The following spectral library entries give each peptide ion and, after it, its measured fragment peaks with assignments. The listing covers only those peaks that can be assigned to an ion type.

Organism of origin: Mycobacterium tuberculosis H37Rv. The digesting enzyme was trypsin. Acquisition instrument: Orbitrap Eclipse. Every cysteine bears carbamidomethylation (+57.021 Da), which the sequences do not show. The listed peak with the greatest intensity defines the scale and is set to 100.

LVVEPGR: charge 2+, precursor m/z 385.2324
m/z 158.0925 (11) <y1-NH3>
m/z 175.1191 (51) <y1>
m/z 185.1650 (69) <a2>
m/z 213.1600 (17) <b2>
m/z 312.1673 (34) <y3-NH3>
m/z 329.1938 (100) <y3>
m/z 458.2375 (17) <y4>
m/z 557.3049 (97) <y5>
m/z 656.3735 (20) <y6>
Estimated confidence: firm, 99%

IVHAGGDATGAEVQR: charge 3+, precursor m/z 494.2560
m/z 175.1191 (100) <y1>
m/z 303.1788 (26) <y2>
m/z 402.2479 (33) <y3>
m/z 531.2903 (34) <y4>
m/z 602.3286 (58) <y5>
m/z 650.3281 (32) <b7>
m/z 659.3513 (63) <y6>
Estimated confidence: firm, 99%

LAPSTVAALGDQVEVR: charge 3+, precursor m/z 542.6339
m/z 157.1332 (38) <a2>
m/z 175.1185 (51) <y1>
m/z 185.1280 (20) <b2>
m/z 274.1874 (27) <y2>
m/z 403.2317 (27) <y3>
m/z 502.2995 (64) <y4>
m/z 527.2823 (30) <int(PSTVAA)>
m/z 630.3563 (34) <y5>
m/z 640.3689 (20) <b7>
m/z 745.3821 (20) <y6>
m/z 802.4057 (100) <y7>
m/z 915.4910 (17) <y8>
Estimated confidence: firm, 99%